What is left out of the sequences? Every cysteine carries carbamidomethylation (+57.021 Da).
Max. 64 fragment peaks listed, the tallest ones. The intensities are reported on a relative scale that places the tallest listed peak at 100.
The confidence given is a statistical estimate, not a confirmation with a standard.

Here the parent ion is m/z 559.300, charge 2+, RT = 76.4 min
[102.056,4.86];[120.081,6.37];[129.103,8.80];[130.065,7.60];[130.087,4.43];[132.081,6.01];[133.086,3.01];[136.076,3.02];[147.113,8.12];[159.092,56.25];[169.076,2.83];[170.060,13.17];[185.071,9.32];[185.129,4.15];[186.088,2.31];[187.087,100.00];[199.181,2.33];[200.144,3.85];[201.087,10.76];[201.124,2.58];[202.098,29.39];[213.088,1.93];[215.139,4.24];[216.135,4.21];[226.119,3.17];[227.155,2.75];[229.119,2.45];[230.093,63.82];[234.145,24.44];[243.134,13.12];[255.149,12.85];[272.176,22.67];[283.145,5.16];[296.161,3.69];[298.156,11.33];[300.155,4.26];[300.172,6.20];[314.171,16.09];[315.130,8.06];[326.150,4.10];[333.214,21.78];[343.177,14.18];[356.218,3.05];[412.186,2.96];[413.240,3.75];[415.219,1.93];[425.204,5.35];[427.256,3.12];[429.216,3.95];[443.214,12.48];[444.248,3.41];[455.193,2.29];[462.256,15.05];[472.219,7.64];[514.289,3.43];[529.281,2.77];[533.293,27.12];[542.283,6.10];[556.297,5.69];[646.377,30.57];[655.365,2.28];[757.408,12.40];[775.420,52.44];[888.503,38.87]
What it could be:
1. [+43.0058]-WLELAEVSK (0.70)
Precursor neutral mass: 1116.585 Da
Interpreted peaks: 230.09 is b1; 159.09 is Imm-W; 775.42 is y7; 888.50 is y8; 646.38 is y6; 202.10 is a1; 533.29 is y5; 234.15 is y2; 333.21 is y3; 314.17 is internal ELA; 462.26 is y4; 343.18 is b2; 243.13 is internal LE; 443.21 is internal ELAE; 757.41 is y7-18; 201.09 is internal AE; 129.10 is y1-18; 147.11 is y1; 472.22 is b3; 102.06 is Imm-E; 130.09 is y1-17; 300.16 is internal AEV; 215.14 is internal LE-28; 216.14 is y2-18; 185.13 is internal LA; 413.24 is internal LAEV; 296.16 is internal ELA-18; 444.25 is y4-18; 427.26 is internal LELA; 356.22 is internal LEL; 201.12 is internal EV-28; 229.12 is internal EV

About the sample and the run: Organism of origin: Actinia fragacea. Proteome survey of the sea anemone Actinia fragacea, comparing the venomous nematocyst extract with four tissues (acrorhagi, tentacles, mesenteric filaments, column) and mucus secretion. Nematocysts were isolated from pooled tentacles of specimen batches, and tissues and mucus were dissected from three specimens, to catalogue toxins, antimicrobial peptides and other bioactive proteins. Experimental condition: extract: SDT buffer protein extract, trypsin digest. Digestion was done with trypsin. Spectra from Q Exactive HF, fragmentation method HCD.